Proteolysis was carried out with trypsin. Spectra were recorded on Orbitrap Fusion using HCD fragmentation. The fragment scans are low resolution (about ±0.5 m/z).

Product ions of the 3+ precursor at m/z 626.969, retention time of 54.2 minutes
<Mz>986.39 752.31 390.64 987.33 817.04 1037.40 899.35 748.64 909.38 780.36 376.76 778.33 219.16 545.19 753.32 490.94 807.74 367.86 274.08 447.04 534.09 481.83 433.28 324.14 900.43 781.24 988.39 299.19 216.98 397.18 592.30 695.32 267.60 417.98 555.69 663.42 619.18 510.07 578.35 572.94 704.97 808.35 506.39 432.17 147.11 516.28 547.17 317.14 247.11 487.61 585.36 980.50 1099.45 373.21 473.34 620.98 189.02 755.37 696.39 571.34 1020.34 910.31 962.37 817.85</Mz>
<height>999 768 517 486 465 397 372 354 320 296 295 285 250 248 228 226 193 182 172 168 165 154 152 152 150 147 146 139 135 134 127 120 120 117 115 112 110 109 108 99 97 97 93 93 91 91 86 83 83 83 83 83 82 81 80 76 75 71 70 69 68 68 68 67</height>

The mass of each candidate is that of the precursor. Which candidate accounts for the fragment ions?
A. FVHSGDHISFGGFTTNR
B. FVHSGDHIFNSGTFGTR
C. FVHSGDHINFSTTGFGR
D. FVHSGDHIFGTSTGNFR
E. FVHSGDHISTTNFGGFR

A (FVHSGDHISFGGFTTNR). Ion matches (b and y): 18 for A, 11 for B, 11 for C, 10 for D and 13 for E.

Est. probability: 0.99
Interpreted peaks: {"y6": 695.32, "y7": 752.31, "y8": 899.35, "y9": 986.39, "y10": 1099.45, "y11^2": 619.18, "y13^2": 704.97, "y14^2": 748.64, "y15^2": 817.04, "y15^3": 545.19, "b2": 247.11, "b7": 780.36, "b7^2": 390.64, "b8^2": 447.04, "b9": 980.50, "b9^2": 490.94, "y3-NH3": 373.21, "b9-H2O": 962.37, "b9-H2O^2": 481.83, "a2": 219.16, "y7^2 or b10^3": 376.76, "y6 M+1": 696.39, "y7 M+1": 753.32, "b7 M+1": 781.24, "y8 M+1": 900.43, "y9 M+1": 987.33}